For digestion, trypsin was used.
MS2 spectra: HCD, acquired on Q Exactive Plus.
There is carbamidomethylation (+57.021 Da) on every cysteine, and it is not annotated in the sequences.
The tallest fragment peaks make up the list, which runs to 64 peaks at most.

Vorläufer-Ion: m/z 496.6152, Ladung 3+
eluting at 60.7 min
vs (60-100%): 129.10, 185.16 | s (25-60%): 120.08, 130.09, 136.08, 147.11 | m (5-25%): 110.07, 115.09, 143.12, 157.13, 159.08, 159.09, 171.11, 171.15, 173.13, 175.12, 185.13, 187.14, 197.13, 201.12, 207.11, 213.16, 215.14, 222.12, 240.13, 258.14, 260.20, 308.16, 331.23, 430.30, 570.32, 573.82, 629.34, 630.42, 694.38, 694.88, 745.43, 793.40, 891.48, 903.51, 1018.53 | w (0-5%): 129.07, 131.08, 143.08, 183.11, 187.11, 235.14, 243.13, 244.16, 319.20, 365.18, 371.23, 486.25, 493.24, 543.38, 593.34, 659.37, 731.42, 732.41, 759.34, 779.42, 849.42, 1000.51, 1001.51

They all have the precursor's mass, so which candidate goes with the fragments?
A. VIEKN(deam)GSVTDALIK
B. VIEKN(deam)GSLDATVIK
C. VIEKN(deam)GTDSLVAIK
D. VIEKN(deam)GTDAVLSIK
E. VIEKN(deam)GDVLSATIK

C
A count of matched b and y ions gives 8 for A, 7 for B, 11 for C, 8 for D and 7 for E.

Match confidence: 0.98
Peak annotations: y1 (147.11), y2 (260.20), y3 (331.23), y4 (430.30), y5 (543.38), y6 (630.42), y9 (903.51), y10 (1018.53), y11++ (573.82), y13++ (694.88), b2 (213.16), y1-H2O (129.10), y1-NH3 (130.09), y10-NH3 (1001.51), y12-H2O++ (629.34), a2 (185.16), internal IEK (371.23), internal IEKN(deam) (486.25)